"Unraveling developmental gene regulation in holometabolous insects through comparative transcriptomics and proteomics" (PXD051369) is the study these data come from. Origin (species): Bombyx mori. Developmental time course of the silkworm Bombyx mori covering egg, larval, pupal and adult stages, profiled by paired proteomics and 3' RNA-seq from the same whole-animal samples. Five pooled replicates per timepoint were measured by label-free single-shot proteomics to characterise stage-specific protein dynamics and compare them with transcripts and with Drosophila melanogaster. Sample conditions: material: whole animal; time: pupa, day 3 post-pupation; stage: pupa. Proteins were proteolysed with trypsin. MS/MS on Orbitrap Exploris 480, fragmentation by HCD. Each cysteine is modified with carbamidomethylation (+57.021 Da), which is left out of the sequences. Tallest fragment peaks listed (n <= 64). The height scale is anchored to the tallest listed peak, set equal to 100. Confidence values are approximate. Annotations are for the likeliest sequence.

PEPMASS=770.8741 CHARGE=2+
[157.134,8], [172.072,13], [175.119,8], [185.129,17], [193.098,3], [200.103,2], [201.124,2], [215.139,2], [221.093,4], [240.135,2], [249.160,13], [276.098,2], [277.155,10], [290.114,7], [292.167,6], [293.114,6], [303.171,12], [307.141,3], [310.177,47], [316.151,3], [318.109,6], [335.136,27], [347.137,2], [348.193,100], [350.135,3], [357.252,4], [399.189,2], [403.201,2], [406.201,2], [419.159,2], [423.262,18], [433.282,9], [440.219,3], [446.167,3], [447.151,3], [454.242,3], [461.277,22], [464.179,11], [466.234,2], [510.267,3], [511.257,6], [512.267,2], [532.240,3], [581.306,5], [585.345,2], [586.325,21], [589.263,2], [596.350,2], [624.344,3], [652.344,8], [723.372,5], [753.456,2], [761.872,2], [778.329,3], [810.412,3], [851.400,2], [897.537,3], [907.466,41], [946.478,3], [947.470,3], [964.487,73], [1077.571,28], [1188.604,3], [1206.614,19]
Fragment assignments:
* 172.072 = b2
* 175.119 = y1
* 193.098 = internal GY-CO
* 221.093 = internal GY
* 293.114 = internal YE
* 307.141 = a3
* 318.109 = b3-NH3
* 335.136 = b3
* 350.135 = internal GYE
* 406.201 = internal YEL
* 446.167 = b4-H2O
* 447.151 = b4-NH3
* 464.179 = b4
* 510.267 = y4
* 581.306 = y5
* 652.344 = y6
* 761.872 = precursor-H2O++
* 810.412 = y8
* 907.466 = y9
* 946.478 = y10-H2O
* 964.487 = y10
* 1077.571 = y11
* 1188.604 = y12-H2O
* 1206.614 = y12
Call: NGYELGPSAAASFTR
P(correct): 0.99
Next best: none found
Formula: C67H101N19O23; Explained intensity: 44%; Backbone bonds with an ion: 10 of 14; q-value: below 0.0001; Protein match: Proteasome subunit beta (A0A8R2ALT7); Residues: 76-90; Observed mass: 1539.734 Da